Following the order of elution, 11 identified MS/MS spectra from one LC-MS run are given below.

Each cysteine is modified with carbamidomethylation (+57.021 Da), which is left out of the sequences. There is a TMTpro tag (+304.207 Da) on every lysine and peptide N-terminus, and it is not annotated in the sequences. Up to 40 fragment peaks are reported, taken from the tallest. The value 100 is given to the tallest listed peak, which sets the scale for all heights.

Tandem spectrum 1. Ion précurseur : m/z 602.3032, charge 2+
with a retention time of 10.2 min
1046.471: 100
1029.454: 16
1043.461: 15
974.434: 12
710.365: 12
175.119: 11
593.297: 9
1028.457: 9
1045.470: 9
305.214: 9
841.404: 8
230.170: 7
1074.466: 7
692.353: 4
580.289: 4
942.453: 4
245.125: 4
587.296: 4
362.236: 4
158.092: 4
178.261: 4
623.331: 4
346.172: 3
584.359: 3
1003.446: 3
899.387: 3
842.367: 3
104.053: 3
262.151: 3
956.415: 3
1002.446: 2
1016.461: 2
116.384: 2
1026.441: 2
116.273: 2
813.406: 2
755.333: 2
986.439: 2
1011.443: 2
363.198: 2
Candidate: GSSSSMTSR, very strong
Mods: only the fixed ones
Molecular formula: C40[13C]7H83N13[15N]2O19S
Intensity explained: 29%
Protein's organism: Mus musculus
Neutral mass: 1202.592 Da
Peak identities:
- 710.37: b5
- 175.12: y1
- 593.30: p-H2O^2+
- 305.21: whole tag
- 841.40: b6
- 692.35: b5-H2O
- 942.45: b7
- 245.13: y2-NH3
- 362.24: b1
- 158.09: y1-NH3
- 623.33: b4
- 346.17: y3-NH3
- 842.37: y8
- 104.05: immonium M
- 262.15: y2
- 813.41: a6
- 755.33: y7
- 363.20: y3

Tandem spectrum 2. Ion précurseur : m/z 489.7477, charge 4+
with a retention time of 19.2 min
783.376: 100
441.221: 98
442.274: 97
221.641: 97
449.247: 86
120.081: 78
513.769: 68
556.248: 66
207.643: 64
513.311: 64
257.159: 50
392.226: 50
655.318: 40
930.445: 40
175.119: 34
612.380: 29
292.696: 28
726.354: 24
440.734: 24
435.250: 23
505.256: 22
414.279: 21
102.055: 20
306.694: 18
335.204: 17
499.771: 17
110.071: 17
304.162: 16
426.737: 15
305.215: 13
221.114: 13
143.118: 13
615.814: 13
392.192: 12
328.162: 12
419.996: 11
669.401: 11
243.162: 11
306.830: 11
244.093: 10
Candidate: HAVGNNEFGAVDHER, very strong
Mods: only the fixed ones
Molecular formula: C77[13C]7H127N25[15N]2O27
Intensity explained: 87%
Protein's organism: Mus musculus
Neutral mass: 1954.962 Da
Peak identities:
- 783.38: y7
- 441.22: y3
- 442.27: b1
- 221.64: b1^2+
- 449.25: b6^2+
- 120.08: immonium F
- 513.77: b7^2+
- 556.25: y4
- 513.31: b2
- 257.16: b2^2+
- 392.23: b5^2+
- 655.32: y5
- 930.45: y8
- 175.12: y1
- 612.38: b3
- 726.35: y6
- 440.73: b6-NH3^2+
- 505.26: b7-NH3^2+
- 414.28: a1
- 102.06: immonium E
- 306.69: b3^2+
- 335.20: b4^2+
- 110.07: immonium H
- 304.16: y2
- 305.22: whole tag
- 221.11: y3^2+
- 615.81: b9^2+
- 392.19: y7^2+
- 328.16: y5^2+
- 669.40: b4
- 244.09: NE internal

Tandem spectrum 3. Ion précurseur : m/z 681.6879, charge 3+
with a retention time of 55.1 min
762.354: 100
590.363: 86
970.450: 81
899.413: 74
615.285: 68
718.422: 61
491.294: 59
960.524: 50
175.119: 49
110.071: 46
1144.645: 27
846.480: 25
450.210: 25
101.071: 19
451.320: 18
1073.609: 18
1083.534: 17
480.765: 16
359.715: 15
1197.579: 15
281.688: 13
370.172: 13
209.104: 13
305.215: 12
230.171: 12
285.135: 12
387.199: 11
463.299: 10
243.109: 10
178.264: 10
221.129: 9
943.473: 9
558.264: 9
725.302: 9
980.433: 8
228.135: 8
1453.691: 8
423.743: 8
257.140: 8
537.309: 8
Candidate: WVQQNIAHFGGNPDR, very strong
Mods: only the fixed ones
Molecular formula: C85[13C]7H136N26[15N]2O25
Intensity explained: 87%
Neutral mass: 2042.042 Da
Peak identities:
- 762.35: y7
- 590.36: b2
- 970.45: y9
- 899.41: y8
- 615.29: y6
- 718.42: b3
- 491.29: b1
- 960.52: b5
- 175.12: y1
- 110.07: immonium H
- 1144.65: b7
- 846.48: b4
- 450.21: y8^2+
- 101.07: immonium Q
- 1073.61: b6
- 1083.53: y10
- 1197.58: y11
- 370.17: y3-NH3
- 209.10: AH internal
- 305.22: whole tag
- 285.14: HF internal
- 387.20: y3
- 463.30: a1
- 243.11: QN internal
- 558.26: y5
- 228.14: VQ internal
- 1453.69: y13
- 257.14: HF-CO internal

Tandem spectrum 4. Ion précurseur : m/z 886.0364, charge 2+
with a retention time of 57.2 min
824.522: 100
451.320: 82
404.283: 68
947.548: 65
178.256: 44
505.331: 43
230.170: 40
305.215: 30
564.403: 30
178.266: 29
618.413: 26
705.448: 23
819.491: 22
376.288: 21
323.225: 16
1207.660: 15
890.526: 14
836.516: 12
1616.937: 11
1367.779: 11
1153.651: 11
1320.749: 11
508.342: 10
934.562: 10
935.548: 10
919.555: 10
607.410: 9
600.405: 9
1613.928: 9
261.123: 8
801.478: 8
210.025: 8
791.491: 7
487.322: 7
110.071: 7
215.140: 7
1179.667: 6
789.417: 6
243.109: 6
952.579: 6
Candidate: VTLSNQPYIK, very strong
Mods: only the fixed ones
Molecular formula: C69[13C]14H137N15[15N]4O22
Intensity explained: 74%
Protein's organism: Mus musculus
Neutral mass: 1770.058 Da
Peak identities:
- 824.52: y4
- 451.32: y1
- 404.28: b1
- 947.55: b6
- 505.33: b2
- 305.22: whole tag
- 564.40: y2
- 618.41: b3
- 705.45: b4
- 819.49: b5
- 376.29: a1
- 1207.66: b8
- 1367.78: y9
- 1153.65: y7
- 1320.75: b9
- 935.55: y5-NH3
- 919.56: a6
- 600.41: b3-H2O
- 261.12: PY internal
- 801.48: b5-H2O
- 791.49: a5
- 487.32: b2-H2O
- 215.14: TL internal
- 1179.67: a8
- 243.11: NQ internal
- 952.58: y5

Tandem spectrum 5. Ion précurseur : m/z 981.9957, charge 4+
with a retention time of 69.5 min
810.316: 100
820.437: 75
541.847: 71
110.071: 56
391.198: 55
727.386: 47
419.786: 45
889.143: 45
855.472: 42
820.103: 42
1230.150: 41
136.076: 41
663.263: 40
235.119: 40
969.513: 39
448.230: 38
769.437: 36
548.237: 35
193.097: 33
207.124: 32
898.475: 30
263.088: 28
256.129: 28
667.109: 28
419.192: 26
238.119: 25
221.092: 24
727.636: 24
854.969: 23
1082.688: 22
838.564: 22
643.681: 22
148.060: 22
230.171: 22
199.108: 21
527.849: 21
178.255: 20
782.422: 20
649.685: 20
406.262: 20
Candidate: TKPFPWGDGNHTLFHNPHVNPLPTGYEDE, strong
Mods: only the fixed ones
Molecular formula: C168[13C]14H260N42[15N]4O51
Intensity explained: 60%
Protein's organism: Mus musculus
Neutral mass: 3923.954 Da
Peak identities:
- 810.32: y7
- 820.44: b16^3+ iso1
- 541.85: b4^2+
- 110.07: immonium H
- 419.79: b2^2+
- 855.47: b10^2+ iso1
- 820.10: b16^3+
- 136.08: immonium Y
- 663.26: PTGYED internal
- 448.23: NPHV internal
- 769.44: b8^2+
- 548.24: PTGYE internal
- 263.09: y2
- 256.13: PTG internal
- 419.19: PTGY internal
- 238.12: PTG-H2O internal
- 854.97: b10^2+
- 1082.69: b4
- 838.56: b2
- 148.06: y1
- 649.69: b12^3+
- 406.26: b1

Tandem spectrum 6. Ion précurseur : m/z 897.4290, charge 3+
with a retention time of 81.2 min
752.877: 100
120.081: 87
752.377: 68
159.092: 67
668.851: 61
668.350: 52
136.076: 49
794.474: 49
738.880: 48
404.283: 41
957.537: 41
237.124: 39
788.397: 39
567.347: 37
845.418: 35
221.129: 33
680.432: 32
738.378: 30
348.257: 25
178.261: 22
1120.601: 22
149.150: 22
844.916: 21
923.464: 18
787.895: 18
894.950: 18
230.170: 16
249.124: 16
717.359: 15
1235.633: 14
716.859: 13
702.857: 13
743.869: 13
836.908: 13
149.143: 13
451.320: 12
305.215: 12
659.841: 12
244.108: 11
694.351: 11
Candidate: VYINYYDM(ox)NAANVGWNGSTFA, strong
Mods: oxidation on M8
Molecular formula: C116[13C]7H173N27[15N]2O37S
Intensity explained: 39%
Protein's organism: Mus musculus
Neutral mass: 2689.265 Da
Peak identities:
- 120.08: immonium F
- 159.09: immonium W
- 136.08: immonium Y
- 794.47: b4
- 404.28: b1
- 957.54: b5
- 237.12: y2
- 567.35: b2
- 680.43: b3
- 1120.60: b6
- 1235.63: b7
- 305.22: whole tag

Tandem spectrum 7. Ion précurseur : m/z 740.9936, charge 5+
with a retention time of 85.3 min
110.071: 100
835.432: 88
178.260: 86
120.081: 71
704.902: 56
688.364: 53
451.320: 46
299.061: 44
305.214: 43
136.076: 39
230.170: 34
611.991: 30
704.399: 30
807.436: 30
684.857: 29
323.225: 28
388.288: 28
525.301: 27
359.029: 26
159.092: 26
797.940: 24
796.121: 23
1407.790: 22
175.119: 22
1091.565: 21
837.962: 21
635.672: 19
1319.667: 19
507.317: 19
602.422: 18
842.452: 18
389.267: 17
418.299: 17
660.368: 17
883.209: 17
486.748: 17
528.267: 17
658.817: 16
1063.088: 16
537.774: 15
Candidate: GYYFHTENPFKDWPGAFEEGLKR, strong
Mods: only the fixed ones
Molecular formula: C156[13C]21H253N35[15N]6O45
Intensity explained: 49%
Protein's organism: Mus musculus
Neutral mass: 3699.932 Da
Peak identities:
- 110.07: immonium H
- 835.43: b4
- 120.08: immonium F
- 688.36: b3
- 305.21: whole tag
- 136.08: immonium Y
- 704.40: y10^2+
- 807.44: a4
- 525.30: b2
- 159.09: immonium W
- 1407.79: y10
- 175.12: y1
- 389.27: y4^2+
- 660.37: a3
- 486.75: b5^2+
- 528.27: b6-H2O^2+
- 658.82: b8^2+

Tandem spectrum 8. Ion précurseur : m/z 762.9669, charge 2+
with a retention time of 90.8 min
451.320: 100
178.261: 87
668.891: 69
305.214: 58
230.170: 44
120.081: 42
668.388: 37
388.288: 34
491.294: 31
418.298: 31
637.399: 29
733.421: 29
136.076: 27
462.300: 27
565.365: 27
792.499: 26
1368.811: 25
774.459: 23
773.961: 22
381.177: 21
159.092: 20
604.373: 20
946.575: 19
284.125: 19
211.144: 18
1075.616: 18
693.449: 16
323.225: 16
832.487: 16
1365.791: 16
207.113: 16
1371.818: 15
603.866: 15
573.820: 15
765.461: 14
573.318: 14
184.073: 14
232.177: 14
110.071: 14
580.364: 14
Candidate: WLEVLEK, very strong
Mods: only the fixed ones
Molecular formula: C60[13C]14H119N11[15N]4O18
Intensity explained: 27%
Protein's organism: Mus musculus
Neutral mass: 1523.919 Da
Peak identities:
- 451.32: y1
- 305.21: whole tag
- 491.29: b1
- 733.42: b3
- 159.09: immonium W
- 604.37: b2
- 693.45: y3
- 832.49: b4
- 580.36: y2

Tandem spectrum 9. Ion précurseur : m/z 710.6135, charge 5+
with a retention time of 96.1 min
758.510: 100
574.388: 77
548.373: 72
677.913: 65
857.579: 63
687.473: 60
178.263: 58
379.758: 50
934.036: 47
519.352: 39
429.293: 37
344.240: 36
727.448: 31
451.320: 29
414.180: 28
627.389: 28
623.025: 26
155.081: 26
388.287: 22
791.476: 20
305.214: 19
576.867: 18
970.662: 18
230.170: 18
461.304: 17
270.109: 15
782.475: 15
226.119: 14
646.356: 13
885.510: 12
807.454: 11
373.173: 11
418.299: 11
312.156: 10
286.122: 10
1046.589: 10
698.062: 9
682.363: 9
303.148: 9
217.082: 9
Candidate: GVLIAVLDTGVDPGAPGMQVTTDGKPK, very strong
Mods: only the fixed ones
Molecular formula: C139[13C]21H269N33[15N]6O47S
Intensity explained: 77%
Neutral mass: 3548.031 Da
Peak identities:
- 758.51: b5
- 574.39: b3
- 548.37: y2
- 677.91: y7^2+
- 857.58: b6
- 687.47: b4
- 934.04: y12^2+
- 519.35: y4^2+
- 727.45: y8^2+
- 451.32: y1
- 414.18: PGMQ internal
- 627.39: y6^2+
- 623.03: y12^3+
- 155.08: PG internal
- 791.48: y9^2+
- 305.21: whole tag
- 576.87: y5^2+
- 970.66: b7
- 461.30: b2
- 270.11: DPG internal
- 782.48: y9-H2O^2+
- 226.12: PGA internal
- 885.51: y11^2+
- 373.17: DTGV internal
- 312.16: VDP internal
- 286.12: PGM internal
- 1046.59: y15^2+
- 698.06: y15^3+
- 217.08: DT internal

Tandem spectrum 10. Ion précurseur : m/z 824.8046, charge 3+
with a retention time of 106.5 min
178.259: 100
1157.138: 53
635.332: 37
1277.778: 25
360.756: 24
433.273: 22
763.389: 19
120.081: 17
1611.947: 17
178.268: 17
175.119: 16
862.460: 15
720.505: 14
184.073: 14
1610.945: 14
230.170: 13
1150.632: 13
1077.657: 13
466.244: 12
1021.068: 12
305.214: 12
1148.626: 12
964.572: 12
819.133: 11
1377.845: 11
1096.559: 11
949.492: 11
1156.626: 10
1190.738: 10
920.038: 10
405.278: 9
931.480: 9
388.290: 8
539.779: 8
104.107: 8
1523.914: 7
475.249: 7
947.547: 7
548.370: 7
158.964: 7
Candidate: QSDQVSFVSLIEDLKR, very strong
Mods: only the fixed ones
Molecular formula: C97[13C]14H184N24[15N]4O34
Intensity explained: 51%
Protein's organism: Mus musculus
Neutral mass: 2471.392 Da
Peak identities:
- 635.33: b3
- 1277.78: y8
- 360.76: y3^2+
- 433.27: b1
- 763.39: b4
- 120.08: immonium F
- 1611.95: y11 iso1
- 175.12: y1
- 862.46: b5
- 720.51: y3
- 1610.95: y11
- 1077.66: y6
- 305.21: whole tag
- 964.57: y5
- 819.13: p-NH3^3+
- 1096.56: b7
- 949.49: b6
- 1190.74: y7
- 405.28: a1
- 931.48: b6-H2O
- 1523.91: y10
- 947.55: y5-NH3

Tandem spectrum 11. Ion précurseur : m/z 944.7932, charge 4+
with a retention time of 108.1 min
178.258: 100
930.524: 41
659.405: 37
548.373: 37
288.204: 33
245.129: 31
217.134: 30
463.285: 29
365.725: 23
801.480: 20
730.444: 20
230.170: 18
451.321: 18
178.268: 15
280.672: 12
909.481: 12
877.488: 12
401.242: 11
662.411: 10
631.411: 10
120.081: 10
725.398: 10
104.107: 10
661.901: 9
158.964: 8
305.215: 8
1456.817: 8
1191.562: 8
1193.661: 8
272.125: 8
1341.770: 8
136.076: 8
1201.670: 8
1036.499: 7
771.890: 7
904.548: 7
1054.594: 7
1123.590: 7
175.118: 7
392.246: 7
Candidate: IENMEDKATLILQIVDKPSPPQDIR, strong
Mods: only the fixed ones
Molecular formula: C149[13C]21H286N36[15N]6O50S
Intensity explained: 17%
Protein's organism: Mus musculus
Neutral mass: 3775.144 Da
Peak identities:
- 288.20: y2
- 909.48: y8
- 877.49: b10^2+
- 725.40: y6
- 305.22: whole tag
- 1456.82: y10
- 1341.77: y9
- 1036.50: b6
- 1054.59: b13^2+
- 175.12: y1

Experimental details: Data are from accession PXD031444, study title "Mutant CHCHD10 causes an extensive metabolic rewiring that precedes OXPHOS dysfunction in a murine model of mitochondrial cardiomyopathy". The sample was taken from Mus musculus. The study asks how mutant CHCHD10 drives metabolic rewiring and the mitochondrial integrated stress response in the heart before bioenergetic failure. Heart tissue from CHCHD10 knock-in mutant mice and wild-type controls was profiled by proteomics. Heart tissue was minced, homogenized and lysed in 9 M urea, 50 mM Tris pH 8 with phosphatase and protease inhibitors. LC-MS/MS was run on an Orbitrap Fusion Lumos. Recorded for this sample: material: heart. Peptides were generated by digestion with trypsin. The spectra come from Orbitrap Fusion Lumos, and fragmentation was by HCD.